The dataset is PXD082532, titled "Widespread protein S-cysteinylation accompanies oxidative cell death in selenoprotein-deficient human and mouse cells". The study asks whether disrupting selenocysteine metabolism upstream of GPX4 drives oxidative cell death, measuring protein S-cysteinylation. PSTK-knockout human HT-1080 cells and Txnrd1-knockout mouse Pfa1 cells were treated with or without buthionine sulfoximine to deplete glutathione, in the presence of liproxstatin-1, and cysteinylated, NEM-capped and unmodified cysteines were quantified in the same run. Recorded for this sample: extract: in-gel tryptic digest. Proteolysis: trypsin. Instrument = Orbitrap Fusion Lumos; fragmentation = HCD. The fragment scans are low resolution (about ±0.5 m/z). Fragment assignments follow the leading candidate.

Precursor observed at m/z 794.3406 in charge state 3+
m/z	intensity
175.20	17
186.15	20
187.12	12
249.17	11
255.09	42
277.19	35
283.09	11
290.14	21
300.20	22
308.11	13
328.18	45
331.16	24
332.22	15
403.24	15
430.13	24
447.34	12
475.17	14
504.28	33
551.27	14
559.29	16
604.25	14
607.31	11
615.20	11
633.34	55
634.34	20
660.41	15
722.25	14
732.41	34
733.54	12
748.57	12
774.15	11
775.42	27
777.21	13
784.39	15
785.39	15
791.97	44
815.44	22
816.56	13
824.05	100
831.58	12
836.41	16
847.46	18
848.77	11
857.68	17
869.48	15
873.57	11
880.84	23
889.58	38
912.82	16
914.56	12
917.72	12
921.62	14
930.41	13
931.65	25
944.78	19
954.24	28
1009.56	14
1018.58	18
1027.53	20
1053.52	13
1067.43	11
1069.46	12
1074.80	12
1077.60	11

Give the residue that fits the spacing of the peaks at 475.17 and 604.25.
Observed 129.08, residue mass 129.04, matched to glutamate (E).

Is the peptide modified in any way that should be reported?
Affirmative: N-ethylmaleimide on C1 and oxidation on M15.

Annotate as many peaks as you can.
331.16 (y3 +PSK) | 607.31 (y5 +M[Oxidation]E) | 722.25 (y6 +D) | 836.41 (y7 +N) | 1077.60 (y9 +KL) | 775.42 (y13++) | 824.05 (y14++ +P) | 889.58 (y15++ +M) | 954.24 (y16++ +E) | 1027.53 (y17++ +F) | 328.18 (b2 +C[Nethylmaleimide]V) | 475.17 (b3 +F) | 604.25 (b4 +E) | 1074.80 (b17++) | 300.20 (a2)

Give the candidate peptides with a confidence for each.
C[Nethylmaleimide]VFEMPNENDKLNDM[Oxidation]EPSK
Reliability: 0.99

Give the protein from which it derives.
Vesicle-associated membrane protein-associated protein A (VAPA, Q9P0L0, Homo sapiens), residues 128 to 146 (other genes whose proteins hold it: 1).

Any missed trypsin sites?
The sequence shows 1: after K11.

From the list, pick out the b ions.
b2, b3, b4 and b17.

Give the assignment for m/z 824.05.
The m/z 824.05 peak is y14++, meaning the last 14 residues (PNENDKLNDMEPSK), charge 2+.